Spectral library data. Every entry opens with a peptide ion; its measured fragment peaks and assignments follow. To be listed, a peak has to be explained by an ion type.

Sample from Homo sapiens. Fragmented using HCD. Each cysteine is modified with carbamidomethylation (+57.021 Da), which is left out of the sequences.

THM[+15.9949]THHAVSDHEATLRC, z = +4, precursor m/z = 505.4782
102.055,9 [imm E] 110.071,100 [imm H] 143.118,4 [internal AV-CO] 171.113,2 [internal AV] 173.092,2 [internal AT] 179.048,4 [y1] 181.109,3 [internal HA-CO] 209.103,6 [internal HA]
211.119,4 [a2] 221.102,4 [b2-H2O] 239.113,17 [b2] 267.109,2 [internal HE] 318.123,4 [y2-NH3] 322.151,3 [b3-CH4SO] 335.152,4 [y2] 381.162,3 [b6^2+]
386.150,3 [b3] 416.679,3 [b7^2+] 424.187,3 [b11^3+] 431.212,2 [y3-NH3] 443.714,4 [y7^2+] 448.234,5 [y3] 532.260,3 [y4-NH3] 535.739,4 [y9-H2O^2+]
544.741,3 [y9^2+] 545.245,3 [y9^2+ iso1] 549.283,16 [y4] 558.237,3 [b10-H2O^2+] 560.255,2 [b5-CH4SO] 567.243,7 [b10^2+] 620.317,29 [y5] 629.797,5 [y11^2+]
698.322,3 [y12^2+] 731.346,3 [y6-H2O] 749.360,19 [y6] 886.419,3 [y7]
Confidence: 99%